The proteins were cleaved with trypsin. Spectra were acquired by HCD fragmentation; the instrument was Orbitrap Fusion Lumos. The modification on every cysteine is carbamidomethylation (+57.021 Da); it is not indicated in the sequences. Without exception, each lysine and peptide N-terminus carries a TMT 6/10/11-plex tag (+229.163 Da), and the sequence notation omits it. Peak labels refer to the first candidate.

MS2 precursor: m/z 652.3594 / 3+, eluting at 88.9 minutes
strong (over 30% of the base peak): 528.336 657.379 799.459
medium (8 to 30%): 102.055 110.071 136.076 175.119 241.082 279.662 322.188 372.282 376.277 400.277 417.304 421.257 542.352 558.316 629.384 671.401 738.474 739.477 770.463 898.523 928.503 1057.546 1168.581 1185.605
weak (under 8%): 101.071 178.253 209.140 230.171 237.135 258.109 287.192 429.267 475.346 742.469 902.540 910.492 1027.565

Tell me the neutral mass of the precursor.
1954.056 Da, calculated as (m/z − 1.00728) × 3.

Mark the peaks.
y1 +R = 175.12, y2 +F = 322.19, y3 +V = 421.26, y4 +H = 558.32, y4^2 = 279.66, y5 +I = 671.40, y7 +GA = 799.46, y8 +E = 928.50, y9 +E = 1057.55, y10 +Q = 1185.61, b1 +G = 287.19, b2 +I = 400.28, b3 +Q = 528.34, b4 +E = 657.38, b5 +L = 770.46, b6 +Q = 898.52, b7 +E = 1027.57, y8-H2O = 910.49, y10-NH3 = 1168.58, a2 = 372.28, a4 = 629.38, a5 = 742.47, int(HV-CO) = 209.14, int(HV) = 237.14, int(QE) = 258.11, imm Q = 101.07, imm E = 102.06, imm H = 110.07, cleaved tag = 230.17

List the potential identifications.
GIQELQEEGAIHVFR (secure, 99%)

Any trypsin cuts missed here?
No missed sites.

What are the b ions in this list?
b1, b2, b3, b4, b5, b6 and b7.